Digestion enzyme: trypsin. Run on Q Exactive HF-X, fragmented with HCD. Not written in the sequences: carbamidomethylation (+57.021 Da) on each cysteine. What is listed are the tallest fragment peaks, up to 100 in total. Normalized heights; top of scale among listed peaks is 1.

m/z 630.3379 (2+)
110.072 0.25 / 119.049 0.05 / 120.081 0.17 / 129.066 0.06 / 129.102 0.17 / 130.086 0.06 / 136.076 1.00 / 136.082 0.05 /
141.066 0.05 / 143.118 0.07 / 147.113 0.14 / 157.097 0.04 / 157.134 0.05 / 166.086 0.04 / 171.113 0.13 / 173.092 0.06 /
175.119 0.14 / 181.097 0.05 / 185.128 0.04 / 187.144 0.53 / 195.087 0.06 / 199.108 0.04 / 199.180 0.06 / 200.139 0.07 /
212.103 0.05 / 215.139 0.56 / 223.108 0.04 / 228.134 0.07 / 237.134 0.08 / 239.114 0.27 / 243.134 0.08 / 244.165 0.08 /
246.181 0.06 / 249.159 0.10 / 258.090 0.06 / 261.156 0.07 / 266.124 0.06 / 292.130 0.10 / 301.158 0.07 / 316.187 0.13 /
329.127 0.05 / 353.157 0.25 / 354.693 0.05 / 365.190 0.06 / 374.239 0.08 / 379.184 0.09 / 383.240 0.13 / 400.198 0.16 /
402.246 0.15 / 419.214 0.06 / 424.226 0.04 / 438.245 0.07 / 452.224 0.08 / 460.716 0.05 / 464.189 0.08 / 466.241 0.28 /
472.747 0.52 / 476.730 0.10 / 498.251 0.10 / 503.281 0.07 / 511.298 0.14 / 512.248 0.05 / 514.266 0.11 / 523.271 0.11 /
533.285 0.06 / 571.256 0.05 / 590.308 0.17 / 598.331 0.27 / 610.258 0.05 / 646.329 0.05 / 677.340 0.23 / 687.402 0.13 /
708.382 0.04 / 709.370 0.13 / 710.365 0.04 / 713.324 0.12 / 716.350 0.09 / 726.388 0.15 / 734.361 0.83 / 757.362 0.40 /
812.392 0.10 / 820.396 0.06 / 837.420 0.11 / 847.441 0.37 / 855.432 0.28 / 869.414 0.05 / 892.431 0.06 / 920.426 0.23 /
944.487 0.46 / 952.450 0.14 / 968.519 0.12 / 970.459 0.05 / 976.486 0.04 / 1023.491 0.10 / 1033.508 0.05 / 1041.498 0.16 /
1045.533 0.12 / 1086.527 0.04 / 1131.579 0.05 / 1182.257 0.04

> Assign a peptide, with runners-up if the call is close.
TLTPCALELGGK
ID confidence: confident, 99%

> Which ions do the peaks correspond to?
147.113 y1 +K | 261.156 y3 +GG | 374.239 y4 +L | 503.281 y5 +E | 687.402 y7 +AL | 847.441 y8 +C | 944.487 y9 +P | 472.747 y9++ | 1045.533 y10 +T | 523.271 y10++ | 215.139 b2 +TL | 316.187 b3 +T | 129.102 y1-H2O | 130.086 y1-NH3 | 514.266 y10-H2O++ | 187.144 a2 | 228.134 LGG internal | 329.127 PCA internal | 571.256 PCALE internal
Probable second peptide in the scan: YVHPSEVGTAIGSGMGGIR (3+), giving 175.119 y1 | 400.198 b3 | 402.246 y4 | 533.285 y5 | 590.308 y6 | 677.340 y7 | 713.324 b6 | 734.361 y8 | 812.392 b7 | 869.414 b8 | 970.459 b9 | 1041.498 b10